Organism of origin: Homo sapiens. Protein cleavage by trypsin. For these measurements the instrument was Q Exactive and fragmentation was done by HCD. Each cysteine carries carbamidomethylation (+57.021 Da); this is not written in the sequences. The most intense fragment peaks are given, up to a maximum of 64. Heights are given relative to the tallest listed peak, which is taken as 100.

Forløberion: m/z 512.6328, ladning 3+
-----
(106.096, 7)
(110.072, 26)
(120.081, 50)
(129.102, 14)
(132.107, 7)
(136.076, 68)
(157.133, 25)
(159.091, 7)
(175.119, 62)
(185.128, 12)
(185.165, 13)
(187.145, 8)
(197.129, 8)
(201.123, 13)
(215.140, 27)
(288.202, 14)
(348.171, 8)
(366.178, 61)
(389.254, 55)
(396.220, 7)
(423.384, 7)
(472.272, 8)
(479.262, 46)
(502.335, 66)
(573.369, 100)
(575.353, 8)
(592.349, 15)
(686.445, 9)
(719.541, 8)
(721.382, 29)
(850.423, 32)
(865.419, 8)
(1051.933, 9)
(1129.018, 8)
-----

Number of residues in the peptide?
Number of residues: 13.

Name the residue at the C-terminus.
The residue is arginine (R).

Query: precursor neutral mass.
Subtract 1.00728 from the m/z and multiply the result by 3: 1534.877 Da.

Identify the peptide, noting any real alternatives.
#1 DLHLLEEIALTLR: 0.99

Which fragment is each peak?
{"110.072": "Imm-H", "157.133": "int. IA-28", "175.119": "y1", "185.128": "int. IA", "187.145": "int. LT-28", "197.129": "int. LT-18", "201.123": "a2", "215.140": "int. LT", "288.202": "y2", "348.171": "b3-18", "366.178": "b3", "389.254": "y3", "479.262": "b4", "502.335": "y4", "573.369": "y5", "592.349": "b5", "686.445": "y6", "721.382": "b6", "850.423": "b7"}

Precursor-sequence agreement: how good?
From the calculated m/z, 512.6312, an error of +3.0 ppm follows.

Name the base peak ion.
The peak at m/z 573.369 belongs to y5, i.e. the last 5 residues (ALTLR), charge 1+.

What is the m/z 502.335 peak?
The peak at m/z 502.335 belongs to y4, i.e. the last 4 residues (LTLR), charge 1+.

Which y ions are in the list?
y1, y2, y3, y4, y5 and y6.